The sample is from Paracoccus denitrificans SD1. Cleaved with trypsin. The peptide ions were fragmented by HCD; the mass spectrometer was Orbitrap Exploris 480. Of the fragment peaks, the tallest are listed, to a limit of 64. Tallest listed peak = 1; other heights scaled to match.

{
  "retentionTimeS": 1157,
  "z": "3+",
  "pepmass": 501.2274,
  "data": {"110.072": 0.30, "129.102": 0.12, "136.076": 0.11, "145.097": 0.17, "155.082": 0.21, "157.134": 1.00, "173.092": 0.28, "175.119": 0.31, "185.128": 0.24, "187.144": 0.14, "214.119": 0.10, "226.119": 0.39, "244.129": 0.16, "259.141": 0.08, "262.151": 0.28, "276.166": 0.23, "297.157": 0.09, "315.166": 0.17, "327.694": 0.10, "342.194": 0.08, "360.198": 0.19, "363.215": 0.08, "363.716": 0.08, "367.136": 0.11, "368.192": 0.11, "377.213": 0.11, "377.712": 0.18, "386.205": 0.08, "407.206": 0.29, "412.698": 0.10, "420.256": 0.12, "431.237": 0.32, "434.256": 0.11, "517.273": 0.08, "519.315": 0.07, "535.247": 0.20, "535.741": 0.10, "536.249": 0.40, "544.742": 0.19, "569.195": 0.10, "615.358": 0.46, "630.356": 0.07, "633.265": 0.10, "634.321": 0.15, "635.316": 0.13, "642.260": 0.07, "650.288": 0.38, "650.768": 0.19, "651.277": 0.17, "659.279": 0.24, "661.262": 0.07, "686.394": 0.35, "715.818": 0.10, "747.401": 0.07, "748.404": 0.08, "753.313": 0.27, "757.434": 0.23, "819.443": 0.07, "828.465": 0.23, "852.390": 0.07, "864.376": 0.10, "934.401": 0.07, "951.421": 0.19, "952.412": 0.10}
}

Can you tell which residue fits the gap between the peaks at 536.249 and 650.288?
A difference of 114.039 is observed; it matches asparagine (N), residue mass 114.043.

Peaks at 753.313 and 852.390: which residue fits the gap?
gap=99.077; residue=valine (V); residue mass=99.068

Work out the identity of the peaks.
175.119 is y1 | 276.166 is y2 | 407.206 is y3 | 536.249 is y4 | 650.288 is y5 | 951.421 is y8 | 544.742 is y9 2+ | 659.279 is y11 2+ | 715.818 is y12 2+ | 185.128 is b2 | 753.313 is b7 | 852.390 is b8 | 259.141 is y2-NH3 | 633.265 is y5-NH3 | 934.401 is y8-NH3 | 535.741 is y9-H2O 2+ | 650.768 is y11-NH3 2+ | 157.134 is a2 | 214.119 is VN internal | 367.136 is NDH internal | 110.072 is Imm-H

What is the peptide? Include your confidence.
ALNDHSDVNEMTR
Certainty: near certain, 99%

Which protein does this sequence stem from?
Transcriptional regulator, LacI family (Pden_2621, A1B5B4), residues 21 to 33.

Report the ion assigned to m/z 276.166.
m/z 276.166 is y2: the last 2 residues (TR), charge 1+.